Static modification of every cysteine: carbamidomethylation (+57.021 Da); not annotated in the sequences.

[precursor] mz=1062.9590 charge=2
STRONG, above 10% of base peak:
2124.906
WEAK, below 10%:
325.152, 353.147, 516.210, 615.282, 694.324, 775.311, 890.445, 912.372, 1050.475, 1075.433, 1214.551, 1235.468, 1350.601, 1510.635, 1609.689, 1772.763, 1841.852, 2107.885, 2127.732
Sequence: [Delta:H(2)C(2)]-YYYVCHYCPVGNYQGR
Estimated confidence: 85%
Lower-ranked matches: another sequence or form [15%]
Calculated monoisotopic mass: 2123.8982 Da | Share of listed intensity explained: 95% | Backbone bonds with an ion: 8 of 15 | Source protein: Cysteine-rich secretory protein 1 (Crisp1, Q03401) | Position in protein: 164-179 | Measured neutral mass: 2123.903 Da
Labelled peaks:
y6	694.324
y8	890.445
y9	1050.475
y11	1350.601
y12	1510.635
y13	1609.689
y14	1772.763
b2	353.147
b3	516.210
b4	615.282
b5	775.311
b6	912.372
b7	1075.433
b8	1235.468
a2	325.152
precursor	2124.906

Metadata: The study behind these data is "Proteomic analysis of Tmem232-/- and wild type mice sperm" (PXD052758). The biological source of the sample is Mus musculus. The sample: material: sperm from caudal epididymis; time: 8 weeks old; multiplexed genotypes: Tmem232 knockout and wild type. Protease used: trypsin. The spectra were recorded on timsTOF Pro. Fragment peaks have been charge-reduced to 1+ wherever their charge could be determined.